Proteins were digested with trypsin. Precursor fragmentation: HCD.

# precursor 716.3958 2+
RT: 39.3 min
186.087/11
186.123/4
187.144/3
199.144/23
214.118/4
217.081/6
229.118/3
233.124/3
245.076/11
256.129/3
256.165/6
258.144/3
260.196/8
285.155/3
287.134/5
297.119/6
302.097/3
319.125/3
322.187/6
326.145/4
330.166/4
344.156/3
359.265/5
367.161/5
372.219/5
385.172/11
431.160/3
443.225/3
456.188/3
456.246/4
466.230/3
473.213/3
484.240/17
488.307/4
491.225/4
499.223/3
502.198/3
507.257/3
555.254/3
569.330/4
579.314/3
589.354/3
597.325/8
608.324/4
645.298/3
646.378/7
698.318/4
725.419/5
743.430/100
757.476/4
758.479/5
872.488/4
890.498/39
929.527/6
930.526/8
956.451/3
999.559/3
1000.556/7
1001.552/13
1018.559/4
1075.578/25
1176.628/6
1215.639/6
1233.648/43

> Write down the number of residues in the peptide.
A total of 14 residues.

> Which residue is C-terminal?
K, lysine.

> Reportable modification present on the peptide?
Modifications to report: none.

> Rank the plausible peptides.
{"VVGTGQFPGTEVLK": 0.99}

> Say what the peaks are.
186.087 (internal-GQ), 199.144 (b2), 229.118 (internal-EV), 256.129 (internal-PGT), 256.165 (b3), 258.144 (internal-VGT), 260.196 (y2), 287.134 (internal-TGQ), 330.166 (internal-TEV), 344.156 (internal-GTGQ), 359.265 (y3), 372.219 (y7²⁺), 385.172 (internal-PGTE), 484.240 (internal-PGTEV), 488.307 (y4), 589.354 (y5), 597.325 (internal-PGTEVL), 608.324 (y12-H2O²⁺), 646.378 (y6), 725.419 (y7-H2O), 743.430 (y7), 872.488 (y8-H2O), 890.498 (y8), 1018.559 (y9), 1075.578 (y10), 1176.628 (y11), 1215.639 (y12-H2O), 1233.648 (y12)